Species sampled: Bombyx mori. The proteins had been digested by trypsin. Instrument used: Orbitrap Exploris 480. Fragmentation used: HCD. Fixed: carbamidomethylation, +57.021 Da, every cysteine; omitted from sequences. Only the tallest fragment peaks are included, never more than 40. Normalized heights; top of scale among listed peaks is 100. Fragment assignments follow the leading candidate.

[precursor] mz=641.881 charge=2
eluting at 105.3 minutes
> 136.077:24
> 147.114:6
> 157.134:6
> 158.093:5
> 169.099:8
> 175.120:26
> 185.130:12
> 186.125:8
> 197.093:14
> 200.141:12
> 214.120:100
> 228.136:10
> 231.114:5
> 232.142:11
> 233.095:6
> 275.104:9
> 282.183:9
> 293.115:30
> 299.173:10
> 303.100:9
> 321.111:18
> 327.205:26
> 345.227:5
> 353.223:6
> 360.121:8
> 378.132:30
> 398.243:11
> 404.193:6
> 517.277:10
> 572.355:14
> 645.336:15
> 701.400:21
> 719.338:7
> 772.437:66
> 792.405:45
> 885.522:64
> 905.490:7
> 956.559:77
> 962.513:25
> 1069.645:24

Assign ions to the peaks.
175.120 = y1 | 232.142 = y2 | 345.227 = y3 | 572.355 = y5 | 701.400 = y6 | 772.437 = y7 | 885.522 = y8 | 956.559 = y9 | 1069.645 = y10 | 214.120 = b2 | 327.205 = b3 | 398.243 = b4 | 158.093 = y1-NH3 | 197.093 = b2-NH3 | 186.125 = a2 | 157.134 = int IA-CO | 185.130 = int IA | 200.141 = int NI-CO | 228.136 = int NI | 299.173 = int NIA

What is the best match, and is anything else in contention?
VNIALAENLLGR (confident)

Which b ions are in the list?
b2, b3 and b4.

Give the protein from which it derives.
SSD domain-containing protein (A0A8R2R8Q2), residues 94 to 105 (other genes whose proteins hold it: 6).

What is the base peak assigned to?
m/z 214.120 corresponds to b2, i.e. the first 2 residues (VN), charge 1+.